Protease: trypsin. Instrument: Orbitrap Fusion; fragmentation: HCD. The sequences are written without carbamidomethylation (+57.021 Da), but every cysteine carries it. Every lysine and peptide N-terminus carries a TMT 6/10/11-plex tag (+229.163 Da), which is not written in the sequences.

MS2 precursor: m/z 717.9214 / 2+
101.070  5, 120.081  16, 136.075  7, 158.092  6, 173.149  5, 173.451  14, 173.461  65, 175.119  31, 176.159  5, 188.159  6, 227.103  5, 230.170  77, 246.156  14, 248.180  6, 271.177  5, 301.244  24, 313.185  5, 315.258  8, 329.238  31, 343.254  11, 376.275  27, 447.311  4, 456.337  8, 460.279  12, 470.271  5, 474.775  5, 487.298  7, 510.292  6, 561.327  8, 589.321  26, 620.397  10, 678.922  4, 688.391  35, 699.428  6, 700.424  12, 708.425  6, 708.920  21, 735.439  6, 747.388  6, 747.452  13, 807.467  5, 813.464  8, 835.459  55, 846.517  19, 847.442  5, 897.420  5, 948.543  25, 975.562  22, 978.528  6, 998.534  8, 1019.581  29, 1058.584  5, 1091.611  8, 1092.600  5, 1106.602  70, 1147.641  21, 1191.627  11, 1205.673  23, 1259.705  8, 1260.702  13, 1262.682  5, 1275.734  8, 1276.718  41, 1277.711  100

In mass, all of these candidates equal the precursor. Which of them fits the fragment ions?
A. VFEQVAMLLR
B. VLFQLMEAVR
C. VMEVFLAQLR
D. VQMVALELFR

C, sequence VMEVFLAQLR.

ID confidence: very strong
Peak annotations: 101.070: Imm-Q, 120.081: Imm-F, 158.092: y1-NH3, 175.119: y1, 230.170: cleaved tag, 271.177: y2-NH3, 301.244: a1, 313.185: internal LAQ, 329.238: b1, 460.279: b2, 470.271: y4-NH3, 487.298: y4, 561.327: a3, 589.321: b3, 688.391: b4, 708.920: p-H2O^2+, 747.452: y6, 807.467: a5, 835.459: b5, 846.517: y7, 948.543: b6, 975.562: y8, 1019.581: b7, 1106.602: y9, 1147.641: b8